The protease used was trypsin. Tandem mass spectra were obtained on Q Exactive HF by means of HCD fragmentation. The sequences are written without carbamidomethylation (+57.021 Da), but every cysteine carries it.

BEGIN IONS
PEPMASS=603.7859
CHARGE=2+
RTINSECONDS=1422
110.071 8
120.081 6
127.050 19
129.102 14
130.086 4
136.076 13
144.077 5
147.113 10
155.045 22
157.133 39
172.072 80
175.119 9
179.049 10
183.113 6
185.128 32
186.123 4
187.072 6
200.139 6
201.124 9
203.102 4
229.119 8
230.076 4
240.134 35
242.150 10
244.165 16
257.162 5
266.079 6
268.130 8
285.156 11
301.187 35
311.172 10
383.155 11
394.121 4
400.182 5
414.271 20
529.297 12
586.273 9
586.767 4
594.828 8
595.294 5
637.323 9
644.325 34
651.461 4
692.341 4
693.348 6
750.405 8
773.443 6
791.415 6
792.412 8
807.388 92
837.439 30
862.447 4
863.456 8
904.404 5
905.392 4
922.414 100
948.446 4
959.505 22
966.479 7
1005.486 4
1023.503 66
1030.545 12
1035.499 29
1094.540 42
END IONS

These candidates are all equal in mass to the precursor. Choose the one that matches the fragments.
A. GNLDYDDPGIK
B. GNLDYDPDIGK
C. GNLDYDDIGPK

C, sequence GNLDYDDIGPK.

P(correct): 99%
Ion assignments: 129.102 (y1-H2O); 130.086 (y1-NH3); 136.076 (immonium Y); 144.077 (a2); 147.113 (y1); 155.045 (b2-NH3); 172.072 (b2); 201.124 (LD-CO internal); 229.119 (LD internal); 244.165 (y2); 257.162 (a3); 268.130 (b3-NH3); 285.156 (b3); 301.187 (y3); 383.155 (b4-NH3); 394.121 (DYD internal); 400.182 (b4); 414.271 (y4); 529.297 (y5); 644.325 (y6); 807.388 (y7); 904.404 (y8-H2O); 905.392 (y8-NH3); 922.414 (y8); 1035.499 (y9)